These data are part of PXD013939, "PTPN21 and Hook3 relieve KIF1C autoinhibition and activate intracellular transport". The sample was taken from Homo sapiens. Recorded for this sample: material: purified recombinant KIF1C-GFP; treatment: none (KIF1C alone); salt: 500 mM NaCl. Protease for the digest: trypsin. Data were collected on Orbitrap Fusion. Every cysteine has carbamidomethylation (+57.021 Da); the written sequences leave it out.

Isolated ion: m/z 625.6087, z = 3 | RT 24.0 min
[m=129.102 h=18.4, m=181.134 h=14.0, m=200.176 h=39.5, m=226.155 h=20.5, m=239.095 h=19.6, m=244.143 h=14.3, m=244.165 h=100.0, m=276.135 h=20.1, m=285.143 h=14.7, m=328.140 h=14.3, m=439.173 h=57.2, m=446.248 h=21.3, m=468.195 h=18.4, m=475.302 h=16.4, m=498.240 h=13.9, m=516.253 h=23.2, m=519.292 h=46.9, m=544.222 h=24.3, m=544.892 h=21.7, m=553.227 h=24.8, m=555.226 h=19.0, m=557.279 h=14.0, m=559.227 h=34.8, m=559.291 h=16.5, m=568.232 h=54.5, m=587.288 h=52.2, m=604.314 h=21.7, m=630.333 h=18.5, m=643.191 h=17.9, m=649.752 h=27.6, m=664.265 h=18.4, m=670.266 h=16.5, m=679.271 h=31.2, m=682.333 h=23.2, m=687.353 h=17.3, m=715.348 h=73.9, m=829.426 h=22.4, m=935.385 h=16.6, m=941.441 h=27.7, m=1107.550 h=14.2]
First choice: SRGAGSAQPEPQHFQPK with an iron(III) ion in place of three protons (+52.911 Da) (unlocalised)
How sure: low
Peak labels: [(244.165, "y2"), (715.348, "b8"), (587.288, "b7"), (519.292, "y4"), (516.253, "b6"), (226.155, "y2-18"), (129.102, "y1-18"), (687.353, "a8"), (559.291, "a7"), (285.143, "b7-18(2+)"), (244.143, "b2"), (498.240, "b6-18")]